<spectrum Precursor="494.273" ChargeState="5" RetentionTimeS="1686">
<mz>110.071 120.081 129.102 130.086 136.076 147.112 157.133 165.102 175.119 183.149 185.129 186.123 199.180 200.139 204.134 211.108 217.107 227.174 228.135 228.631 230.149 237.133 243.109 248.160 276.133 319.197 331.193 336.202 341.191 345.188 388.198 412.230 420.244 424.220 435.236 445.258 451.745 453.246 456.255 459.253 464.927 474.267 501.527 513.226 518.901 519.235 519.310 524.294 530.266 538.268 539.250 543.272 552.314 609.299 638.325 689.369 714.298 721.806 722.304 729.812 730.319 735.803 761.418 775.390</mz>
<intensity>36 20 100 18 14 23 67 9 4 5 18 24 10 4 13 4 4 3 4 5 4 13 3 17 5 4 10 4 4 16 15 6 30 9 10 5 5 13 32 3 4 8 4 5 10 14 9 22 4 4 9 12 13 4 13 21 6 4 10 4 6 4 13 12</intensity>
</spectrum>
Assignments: y1 147.112; y2 248.160; y3 319.197; y4 420.244; y5 519.310; y7 761.418; y8(2+) 445.258; y10(2+) 524.294; b4 453.246; b5 552.314; b6 689.369; b6(2+) 345.188; b8(2+) 451.745; b13(3+) 474.267; y1-H2O 129.102; y1-NH3 130.086; y2-H2O 230.149; b4-H2O 435.236; int. VVH 336.202; Imm-H 110.071; Imm-Y 136.076
Ranking: {"(-17.03)-QNKVVHVNGYGKITGKNQVTATK": 0.99}
Share of listed intensity explained: 48% | Cleavages seen: 12 of 22 | Taxon: Homo sapiens | Precursor neutral mass: 2466.329 Da | Stretches of unproven order: Q1-V4, V7-N8, G9-I13, T14-G15, N17-Q18

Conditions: Organism(s): Homo sapiens. The proteins had been digested by trypsin. The experiment used HCD for fragmentation.